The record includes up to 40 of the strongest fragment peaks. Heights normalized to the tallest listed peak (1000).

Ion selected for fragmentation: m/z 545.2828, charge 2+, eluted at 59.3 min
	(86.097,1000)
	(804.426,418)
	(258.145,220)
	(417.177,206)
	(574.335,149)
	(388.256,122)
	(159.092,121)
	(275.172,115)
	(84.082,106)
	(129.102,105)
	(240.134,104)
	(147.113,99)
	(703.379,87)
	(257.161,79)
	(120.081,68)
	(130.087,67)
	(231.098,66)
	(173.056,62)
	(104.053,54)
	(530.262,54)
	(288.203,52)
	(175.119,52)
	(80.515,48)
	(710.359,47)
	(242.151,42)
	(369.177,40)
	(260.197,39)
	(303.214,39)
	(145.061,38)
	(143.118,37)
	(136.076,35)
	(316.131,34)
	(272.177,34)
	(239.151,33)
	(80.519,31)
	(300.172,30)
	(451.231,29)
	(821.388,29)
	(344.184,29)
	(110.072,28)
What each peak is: 84.082 (imm. K-NH3); 86.097 (imm. L/I); 129.102 (y(1)-H2O); 130.087 (y(1)-NH3); 145.061 (a(2)); 147.113 (y(1)); 159.092 (imm. W); 173.056 (b(2)); 231.098 (TE internal); 242.151 (IQ internal); 257.161 (y(2)-H2O); 258.145 (a(3)); 272.177 (WI-CO internal); 275.172 (y(2)); 300.172 (WI internal); 316.131 (EW internal); 344.184 (ITE internal); 369.177 (b(4)-H2O); 388.256 (y(3)); 417.177 (TEW internal); 530.262 (ITEW internal); 574.335 (y(4)); 703.379 (y(5)); 804.426 (y(6))
Candidate: N[+0.9840]GITEWIQK
Assignment confidence: confident, 98%
Other contenders: none found
PTMs: deamidation on N1
Monoisotopic mass: 1088.5502 Da
Mass error: +0.8 ppm
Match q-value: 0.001
Protein match: Ribonuclease H (rnhA, A0A7H8VML9)
Residues: 82-90
Neutral mass: 1088.551 Da
Order taken from the database: N1-G2

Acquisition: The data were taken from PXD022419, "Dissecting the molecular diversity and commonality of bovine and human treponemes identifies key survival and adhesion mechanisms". Sample details: organism: Treponema phagedenis; material: cell pellet. The digesting enzyme was trypsin. Measured on Q Exactive.